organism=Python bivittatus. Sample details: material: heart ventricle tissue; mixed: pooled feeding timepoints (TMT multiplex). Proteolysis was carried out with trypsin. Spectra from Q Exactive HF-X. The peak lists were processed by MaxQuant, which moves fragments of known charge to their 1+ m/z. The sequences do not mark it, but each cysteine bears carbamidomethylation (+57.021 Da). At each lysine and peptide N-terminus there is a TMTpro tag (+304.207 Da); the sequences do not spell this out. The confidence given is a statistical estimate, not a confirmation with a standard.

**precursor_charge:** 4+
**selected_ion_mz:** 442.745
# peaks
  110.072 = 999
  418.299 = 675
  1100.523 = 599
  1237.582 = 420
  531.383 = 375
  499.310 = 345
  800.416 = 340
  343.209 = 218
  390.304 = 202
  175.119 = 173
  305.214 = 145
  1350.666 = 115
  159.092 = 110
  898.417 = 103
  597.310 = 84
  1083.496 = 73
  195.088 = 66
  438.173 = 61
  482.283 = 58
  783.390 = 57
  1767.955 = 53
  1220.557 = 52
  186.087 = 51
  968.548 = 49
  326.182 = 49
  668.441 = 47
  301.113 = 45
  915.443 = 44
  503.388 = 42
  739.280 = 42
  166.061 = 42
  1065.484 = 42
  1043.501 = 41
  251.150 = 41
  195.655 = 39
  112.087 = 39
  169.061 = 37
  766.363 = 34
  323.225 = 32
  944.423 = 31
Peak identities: 175.119 = y1; 343.209 = y3; 499.310 = y4; 800.416 = y6; 915.443 = y7; 1043.501 = y8; 1100.523 = y9; 1237.582 = y10; 1350.666 = y11; 418.299 = b1; 531.383 = b2; 668.441 = b3; 968.548 = b6; 326.182 = y3-NH3; 482.283 = y4-NH3; 597.310 = y5-NH3; 783.390 = y6-NH3; 898.417 = y7-NH3; 1083.496 = y9-NH3; 1220.557 = y10-NH3; 390.304 = a1; 503.388 = a2; 1767.955 = p; 186.087 = internal-GQ; 195.088 = internal-HG; 251.150 = internal-IH; 301.113 = internal-GQD; 438.173 = internal-HGQD; 110.072 = Imm-H; 112.087 = Imm-R-NH3; 159.092 = Imm-W; 305.214 = cleaved tag
Putative peptide: IIHGQDWDRPAR [confident, 99%]
PTMs: only the fixed ones
Bonds covered: 9 of 11
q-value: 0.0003
Protein match: Guanine nucleotide-binding protein subunit alpha-13 (GNA13, A0A9F2NV81)
Protein positions: 70-81
Observed mass: 1766.951 Da
Residues whose order the peaks leave open: W7-D8, P10-A11